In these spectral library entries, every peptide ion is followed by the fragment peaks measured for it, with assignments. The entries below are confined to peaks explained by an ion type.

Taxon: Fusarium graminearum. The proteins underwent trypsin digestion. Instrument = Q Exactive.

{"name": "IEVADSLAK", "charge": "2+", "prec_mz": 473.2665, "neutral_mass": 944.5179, "peaks": [[832.444, 9, "y8"], [814.425, 2, "y8-H2O"], [703.400, 26, "y7"], [685.387, 1, "y7-H2O"], [604.331, 17, "y6"], [597.288, 1, "b6-H2O"], [533.295, 6, "y5"], [418.267, 10, "y4"], [387.189, 4, "ADSL internal"], [373.172, 3, "VADS internal"], [342.202, 1, "b3"], [331.235, 4, "y3"], [316.150, 2, "DSL internal"], [298.141, 1, "DSL-H2O internal"], [286.141, 2, "VAD internal"], [274.105, 3, "ADS internal"], [272.161, 1, "SLA internal"], [256.093, 2, "ADS-H2O internal"], [243.134, 30, "b2"], [218.151, 10, "y2"], [215.140, 41, "a2"], [203.067, 1, "DS internal"], [201.124, 3, "y2-NH3"], [200.140, 2, "y2-H2O"], [171.113, 2, "VA internal"], [147.113, 5, "y1"], [130.087, 1, "y1-NH3"], [129.103, 4, "y1-H2O"], [102.056, 5, "Imm-E"], [86.097, 100, "Imm-L/I"], [84.081, 2, "Imm-K-NH3"], [84.045, 2, "Imm-E-H2O"], [72.082, 8, "Imm-V"]]}
Chance of being right: 99%

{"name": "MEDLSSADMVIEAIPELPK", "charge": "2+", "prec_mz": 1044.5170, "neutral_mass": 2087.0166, "peaks": [[1599.835, 10, "y15"], [1512.803, 10, "y14"], [1354.739, 12, "y12"], [1239.694, 8, "y11"], [1108.661, 10, "y10"], [1079.441, 3, "b10"], [1061.438, 4, "b10-H2O"], [1009.597, 21, "y9"], [896.512, 13, "y8"], [849.327, 6, "b8"], [716.293, 3, "b7-H2O"], [696.430, 9, "y6"], [583.346, 100, "y5"], [576.234, 4, "b5"], [489.201, 7, "b4"], [461.209, 7, "a4"], [427.256, 3, "IEAI internal"], [413.242, 3, "VIEA internal"], [376.118, 52, "b3"], [357.250, 12, "y3"], [346.145, 3, "DMV internal"], [340.188, 21, "IPE internal"], [316.150, 4, "DLS internal"], [314.171, 5, "IEA internal"], [298.141, 3, "DLS-H2O internal"], [261.091, 13, "b2"], [245.077, 5, "ED internal"], [244.166, 38, "y2"], [233.096, 7, "a2"], [229.118, 4, "DL internal"], [227.103, 14, "PE internal"], [226.155, 6, "y2-H2O"], [201.124, 6, "LS internal"], [199.108, 3, "PE-CO internal"], [147.113, 3, "y1"]]}
Chance of being right: 99%

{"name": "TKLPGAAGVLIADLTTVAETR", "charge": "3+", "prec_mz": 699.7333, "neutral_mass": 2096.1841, "peaks": [[1302.737, 5, "y12"], [1207.710, 21, "b13"], [1189.648, 19, "y11"], [1171.635, 3, "y11-H2O"], [1092.671, 4, "b12"], [1076.561, 62, "y10"], [1058.545, 8, "y10-H2O"], [1021.641, 8, "b11"], [1005.526, 50, "y9"], [987.511, 6, "y9-H2O"], [908.559, 40, "b10"], [890.499, 31, "y8"], [880.565, 4, "a10"], [872.485, 6, "y8-H2O"], [795.474, 43, "b9"], [777.411, 100, "y7"], [767.478, 3, "a9"], [759.402, 4, "y7-H2O"], [696.407, 18, "b8"], [676.364, 69, "y6"], [639.386, 7, "b7"], [604.360, 6, "b13^2"], [575.316, 40, "y5"], [568.345, 4, "b6"], [538.336, 5, "b12-NH3^2"], [511.324, 5, "b11^2"], [476.248, 48, "y4"], [459.220, 4, "y4-NH3"], [454.782, 9, "b10^2"], [453.247, 18, "PGAAGV internal"], [413.242, 4, "LIAD internal"], [405.210, 13, "y3"], [398.241, 9, "b9^2"], [354.176, 9, "PGAAG internal"], [343.235, 20, "b3"], [341.218, 5, "AGVL internal"], [325.224, 9, "b3-H2O"], [300.156, 11, "IAD internal"], [297.156, 8, "PGAA internal"], [276.167, 34, "y2"], [270.182, 10, "GVL internal"], [259.141, 7, "y2-NH3"], [230.150, 22, "b2"], [227.176, 5, "LI internal"], [226.119, 8, "PGA internal"], [201.124, 6, "TV internal"], [199.181, 6, "LI-CO internal"], [185.129, 4, "IA internal"], [175.120, 10, "y1"], [173.129, 4, "TV-CO internal"], [155.082, 4, "PG internal"]]}
Chance of being right: 99%

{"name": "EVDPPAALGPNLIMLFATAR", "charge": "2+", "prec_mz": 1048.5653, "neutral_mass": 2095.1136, "peaks": [[1752.991, 7, "y17"], [1558.888, 8, "y15"], [1487.843, 28, "y14"], [1416.807, 52, "y13"], [1303.722, 100, "y12"], [1246.702, 45, "y11"], [922.523, 8, "y8"], [876.998, 95, "y17^2"], [809.442, 16, "y7"], [793.405, 19, "b8"], [680.328, 13, "b7"], [678.397, 6, "y6"], [520.242, 7, "b5-H2O"], [450.272, 15, "PPAAL internal"], [423.187, 9, "b4-H2O"], [381.177, 8, "DPPA internal"], [337.188, 16, "PPAA internal"], [326.134, 8, "b3-H2O"], [266.151, 18, "PPA internal"], [240.134, 8, "PAA internal"], [213.087, 4, "DP internal"], [185.092, 4, "DP-CO internal"], [169.098, 4, "PA internal"]]}
Chance of being right: 99%

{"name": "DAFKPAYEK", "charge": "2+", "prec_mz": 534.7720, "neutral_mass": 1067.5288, "peaks": [[882.478, 6, "y7"], [735.405, 11, "y6"], [607.311, 51, "y5"], [589.301, 6, "y5-H2O"], [510.259, 5, "y4"], [477.263, 4, "y8^2"], [461.203, 12, "PAYE internal"], [460.259, 4, "KPAY internal"], [439.219, 9, "y3"], [368.205, 4, "y6^2"], [334.142, 3, "b3"], [332.161, 11, "PAY internal"], [304.162, 3, "y5^2"], [276.172, 6, "FK internal"], [276.156, 7, "y2"], [258.145, 15, "y2-H2O"], [187.072, 12, "b2"], [169.098, 9, "PA internal"], [159.077, 25, "a2"], [147.113, 26, "y1"], [141.103, 4, "PA-CO internal"], [136.076, 19, "Imm-Y"], [130.087, 21, "y1-NH3"], [129.103, 100, "y1-H2O"], [120.081, 51, "Imm-F"], [102.056, 15, "Imm-E"], [88.040, 4, "a1"], [84.082, 39, "Imm-K-NH3"], [84.045, 13, "Imm-E-H2O"]]}
Chance of being right: 99%